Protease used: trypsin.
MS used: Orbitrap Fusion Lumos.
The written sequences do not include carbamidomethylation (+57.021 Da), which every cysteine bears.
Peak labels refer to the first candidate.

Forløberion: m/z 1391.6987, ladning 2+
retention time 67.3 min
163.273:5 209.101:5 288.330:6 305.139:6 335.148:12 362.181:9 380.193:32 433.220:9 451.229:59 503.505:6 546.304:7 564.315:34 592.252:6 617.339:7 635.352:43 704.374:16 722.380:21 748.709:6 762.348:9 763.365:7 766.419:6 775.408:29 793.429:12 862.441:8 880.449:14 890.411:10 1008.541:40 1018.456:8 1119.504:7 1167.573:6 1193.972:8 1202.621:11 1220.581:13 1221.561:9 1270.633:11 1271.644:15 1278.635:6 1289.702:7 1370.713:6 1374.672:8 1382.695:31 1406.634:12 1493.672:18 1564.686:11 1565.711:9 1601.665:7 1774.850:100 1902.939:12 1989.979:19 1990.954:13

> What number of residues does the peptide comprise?
Number of residues: 25.

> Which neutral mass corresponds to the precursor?
2781.383 Da, found by subtracting 1.00728 from the m/z and multiplying the difference by 2.

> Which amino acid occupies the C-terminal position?
Arginine (R)

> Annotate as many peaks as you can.
ion	m/z
y2	335.15
y4	592.25
y6	762.35
y7	890.41
y8	1018.46
y9	1119.50
y10	1220.58
y11	1406.63
y12	1493.67
y15	1774.85
y16	1902.94
y17	1989.98
y23(2+)	1270.63
b3	380.19
b4	451.23
b5	564.32
b6	635.35
b7	722.38
b8	793.43
b9	880.45
b10	1008.54
b13	1289.70
b3-H2O	362.18
b4-H2O	433.22
b5-H2O	546.30
b6-H2O	617.34
b7-H2O	704.37
b8-H2O	775.41
b9-H2O	862.44
precursor-H2O(2+)	1382.70
internal-HA	209.10

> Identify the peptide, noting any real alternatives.
EIHALASASKPLASWTTQQGIQECR [very high]

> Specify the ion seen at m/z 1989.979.
Assignment for m/z 1989.979: y17, i.e. the last 17 residues (SKPLASWTTQQGIQECR), charge 1+.